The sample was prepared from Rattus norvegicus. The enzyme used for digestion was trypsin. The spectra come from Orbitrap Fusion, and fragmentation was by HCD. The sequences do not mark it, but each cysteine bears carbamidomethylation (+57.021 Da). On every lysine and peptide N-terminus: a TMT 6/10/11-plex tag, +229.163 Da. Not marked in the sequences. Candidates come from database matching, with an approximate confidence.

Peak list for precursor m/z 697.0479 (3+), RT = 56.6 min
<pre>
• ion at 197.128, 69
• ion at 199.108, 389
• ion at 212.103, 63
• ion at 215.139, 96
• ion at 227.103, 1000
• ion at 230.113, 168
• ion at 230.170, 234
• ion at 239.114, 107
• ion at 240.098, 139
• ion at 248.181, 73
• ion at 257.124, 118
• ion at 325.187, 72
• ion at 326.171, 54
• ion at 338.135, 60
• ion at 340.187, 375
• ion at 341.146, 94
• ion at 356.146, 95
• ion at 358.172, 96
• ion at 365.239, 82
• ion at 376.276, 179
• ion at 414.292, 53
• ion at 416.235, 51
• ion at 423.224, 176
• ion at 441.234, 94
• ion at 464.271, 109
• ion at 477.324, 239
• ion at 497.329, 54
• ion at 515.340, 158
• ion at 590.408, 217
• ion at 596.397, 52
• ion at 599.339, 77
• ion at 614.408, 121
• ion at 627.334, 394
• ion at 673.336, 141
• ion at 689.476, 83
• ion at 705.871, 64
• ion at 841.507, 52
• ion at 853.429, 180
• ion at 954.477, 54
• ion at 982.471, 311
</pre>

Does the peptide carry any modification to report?
None.

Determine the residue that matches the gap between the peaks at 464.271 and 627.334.
Here the gap is 163.063, a match for tyrosine (Y) with its residue mass of 163.063.

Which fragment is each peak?
376.28: y1 | 477.32: y2 | 590.41: y3 | 689.48: y4 | 464.27: b2 | 627.33: b3 | 853.43: b5 | 982.47: b6 | 599.34: a3 | 954.48: a6 | 338.14: int. PEE-18 | 356.15: int. PEE | 230.17: whole tag

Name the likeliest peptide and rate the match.
1) SFYPEEISSMVLTK	confident

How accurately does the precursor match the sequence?
The m/z calculates to 697.0479, so the error is 0.0 ppm.

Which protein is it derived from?
Heat shock 70 kDa protein 1B (Hspa1b, P0DMW1), residues 113 to 126.

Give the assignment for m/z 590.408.
mz=590.408; ion=y3; description=the last 3 residues (LTK), charge 1+

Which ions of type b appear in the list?
b2, b3, b5 and b6.